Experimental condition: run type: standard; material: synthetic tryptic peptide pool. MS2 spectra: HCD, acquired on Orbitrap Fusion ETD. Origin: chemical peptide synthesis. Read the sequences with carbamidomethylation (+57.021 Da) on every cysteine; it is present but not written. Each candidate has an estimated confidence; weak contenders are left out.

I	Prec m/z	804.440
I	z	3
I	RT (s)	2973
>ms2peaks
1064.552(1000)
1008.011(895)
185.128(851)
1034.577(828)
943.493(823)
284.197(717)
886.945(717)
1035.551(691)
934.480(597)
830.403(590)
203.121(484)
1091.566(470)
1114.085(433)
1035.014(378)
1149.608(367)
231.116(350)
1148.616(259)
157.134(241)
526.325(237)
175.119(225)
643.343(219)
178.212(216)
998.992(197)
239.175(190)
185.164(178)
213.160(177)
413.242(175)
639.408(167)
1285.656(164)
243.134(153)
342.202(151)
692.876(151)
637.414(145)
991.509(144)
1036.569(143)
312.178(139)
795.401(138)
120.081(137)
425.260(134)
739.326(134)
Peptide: IAVLELICDVHNPGQDLVIHR
Estimated probability: 90%
Other possibilities: none
Modified residues: only the fixed ones
Chemical formula: C106H175N31O31S
Theoretical neutral mass: 2410.2791 Da
Matched intensity: 69%
Bonds covered: 14 of 20
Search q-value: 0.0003
Order taken from the database: I7-D9, P13-D16, L17-V18
Assignments:
  157.134 a2
  175.119 y1
  185.128 b2
  185.164 int VL-CO
  213.160 int VL
  243.134 int LE
  284.197 b3
  312.178 y2
  342.202 int VLE
  413.242 int AVLE
  425.260 y3
  526.325 b5
  637.414 y5
  639.408 b6
  643.343 y11^2+
  692.876 y12^2+
  886.945 y15^2+
  934.480 y16-H2O^2+
  943.493 y16^2+
  1008.011 y17^2+
  1034.577 y9
  1064.552 y18^2+
  1114.085 y19^2+
  1148.616 y10
  1149.608 y20^2+